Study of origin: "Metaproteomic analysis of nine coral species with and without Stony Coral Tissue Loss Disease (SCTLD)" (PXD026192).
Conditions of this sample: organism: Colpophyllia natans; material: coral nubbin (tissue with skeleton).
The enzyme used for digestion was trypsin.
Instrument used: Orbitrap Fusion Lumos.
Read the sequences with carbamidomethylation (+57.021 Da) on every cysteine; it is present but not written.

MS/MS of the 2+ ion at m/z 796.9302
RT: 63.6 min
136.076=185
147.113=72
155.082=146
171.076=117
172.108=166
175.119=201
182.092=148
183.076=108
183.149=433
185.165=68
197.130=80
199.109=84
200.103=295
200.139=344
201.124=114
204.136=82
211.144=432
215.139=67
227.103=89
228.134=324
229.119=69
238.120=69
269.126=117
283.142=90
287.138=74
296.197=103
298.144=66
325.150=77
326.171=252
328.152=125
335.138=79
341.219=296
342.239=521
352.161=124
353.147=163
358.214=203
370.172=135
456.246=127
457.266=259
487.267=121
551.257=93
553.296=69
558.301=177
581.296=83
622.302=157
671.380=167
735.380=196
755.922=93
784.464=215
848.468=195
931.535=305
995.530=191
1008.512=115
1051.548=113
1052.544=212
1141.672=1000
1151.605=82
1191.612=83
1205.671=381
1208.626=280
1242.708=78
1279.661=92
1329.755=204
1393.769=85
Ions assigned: y1 (175.12), y5 (551.26), y6 (622.30), y7 (735.38), y8 (848.47), y9 (995.53), y11 (1205.67), y13 (1393.77), b2 (200.10), b3 (287.14), y6-CH4SO (558.30), y7-CH4SO (671.38), y8-CH4SO (784.46), y9-CH4SO (931.54), y11-CH4SO (1141.67), y13-CH4SO (1329.76), b2-H2O (182.09), b2-NH3 (183.08), b3-H2O (269.13), b4-H2O (370.17), b6-NH3 (581.30), a2 (172.11), int. PIF (358.21)
Proposed sequence: QASTPIFLLATAGM(+15.99)R
P(correct): 99%
Close rivals: none in contention
Precursor error: +4.2 ppm
Precursor neutral mass: 1591.846 Da